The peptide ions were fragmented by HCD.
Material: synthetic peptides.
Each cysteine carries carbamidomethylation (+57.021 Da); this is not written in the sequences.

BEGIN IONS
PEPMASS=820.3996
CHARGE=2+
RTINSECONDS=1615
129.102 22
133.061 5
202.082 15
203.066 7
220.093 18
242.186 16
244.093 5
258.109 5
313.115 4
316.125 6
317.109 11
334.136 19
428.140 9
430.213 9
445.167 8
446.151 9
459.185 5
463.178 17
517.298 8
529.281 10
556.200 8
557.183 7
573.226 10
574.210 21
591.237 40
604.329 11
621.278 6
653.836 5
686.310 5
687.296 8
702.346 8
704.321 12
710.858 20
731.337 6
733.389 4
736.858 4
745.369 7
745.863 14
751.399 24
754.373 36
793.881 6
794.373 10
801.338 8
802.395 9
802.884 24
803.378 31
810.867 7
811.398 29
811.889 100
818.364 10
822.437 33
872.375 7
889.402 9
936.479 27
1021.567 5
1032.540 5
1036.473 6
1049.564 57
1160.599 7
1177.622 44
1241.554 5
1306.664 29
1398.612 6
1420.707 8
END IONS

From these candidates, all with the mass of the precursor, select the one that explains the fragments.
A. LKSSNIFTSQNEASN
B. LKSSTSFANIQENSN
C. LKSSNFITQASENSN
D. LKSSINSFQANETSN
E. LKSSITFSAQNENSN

Answer: B

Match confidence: 99%
Assigned peaks:
ion	m/z
precursor-NH3++	811.89
b10+	1049.56
b11+	1177.62
y5+	591.24
b14++	754.37
b8+	822.44
b12+	1306.66
precursor-H2O++	811.40
b9+	936.48
b7+	751.40
y5-NH3+	574.21
b13++	710.86
y3+	334.14
y2+	220.09
y4+	463.18
b2+	242.19
y2-H2O+	202.08
b14-NH3++	745.86
y6+	704.32
b6+	604.33
y3-NH3+	317.11
y7+	818.36
y5-H2O+	573.23
y8+	889.40
y4-NH3+	446.15
b5+	517.30
y6-NH3+	687.30
y7-NH3+	801.34
b13-NH3++	702.35
y4-H2O+	445.17
b13+	1420.71
y2-NH3+	203.07
b14-H2O++	745.37
y8-NH3+	872.38
b11-NH3+	1160.60
y3-H2O+	316.13
y13+	1398.61
y9+	1036.47
int. EN	244.09
b12++	653.84
b10-NH3+	1032.54
int. QE	258.11
a10+	1021.57
int. QENS	459.19
y1+	133.06
y6-H2O+	686.31
b7-H2O+	733.39